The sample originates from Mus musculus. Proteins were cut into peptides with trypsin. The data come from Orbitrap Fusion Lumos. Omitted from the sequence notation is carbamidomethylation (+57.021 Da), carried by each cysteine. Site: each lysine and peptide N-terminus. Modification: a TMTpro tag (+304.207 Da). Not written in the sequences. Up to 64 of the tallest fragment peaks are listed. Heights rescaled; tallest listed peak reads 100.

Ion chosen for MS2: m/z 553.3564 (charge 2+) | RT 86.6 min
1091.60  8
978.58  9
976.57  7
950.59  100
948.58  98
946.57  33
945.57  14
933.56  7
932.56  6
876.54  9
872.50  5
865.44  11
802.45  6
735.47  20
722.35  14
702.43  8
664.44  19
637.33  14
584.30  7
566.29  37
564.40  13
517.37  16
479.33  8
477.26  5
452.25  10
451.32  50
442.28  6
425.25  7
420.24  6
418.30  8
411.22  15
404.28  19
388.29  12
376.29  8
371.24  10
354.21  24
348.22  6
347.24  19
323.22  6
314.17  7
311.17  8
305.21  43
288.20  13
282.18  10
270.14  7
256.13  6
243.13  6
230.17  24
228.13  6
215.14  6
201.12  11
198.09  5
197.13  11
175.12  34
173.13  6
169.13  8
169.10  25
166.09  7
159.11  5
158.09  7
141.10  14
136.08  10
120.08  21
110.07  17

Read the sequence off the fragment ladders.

With a charge of 2+, the precursor at m/z 553.3564 amounts to 1104.698 Da as a neutral molecule.

y series read C-terminus first; origin at water plus a proton (19.018):
y1 175.12: +156.10 = R
y3 371.24: +196.12 = possibly P + V
y4 442.28: +71.04 = A
y6 702.43: +260.15 = possibly F + L/I
The whole peptide (MH+) lies 403.28 above the last y ion, matching V with the terminal +304.21

Series: b; read from: N-terminus; start: a proton (1.007):
b1 404.28: +403.27 = V with the terminal +304.21
b2 517.37: +113.09 = L/I
b3 664.44: +147.07 = F
b4 735.47: +71.03 = A
Delta (MH+ - H2O - last b): 352.22 = a stretch of undetermined residues

What the steps support is VLFA[196.12]R; they leave the rest open. I and L are not distinguished.

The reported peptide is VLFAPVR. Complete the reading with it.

196.12 = PV (calculated 196.121)
The whole peptide comes to 1104.698 Da, against 1104.698 measured.

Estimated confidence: very high
Explained peaks:
mz,ion
175.12,y(1)
371.24,y(3)
442.28,y(4)
702.43,y(6)
404.28,b(1)
517.37,b(2)
664.44,b(3)
735.47,b(4)
158.09,y(1)-NH3
354.21,y(3)-NH3
425.25,y(4)-NH3
376.29,a(1)
120.08,immonium F
305.21,intact tag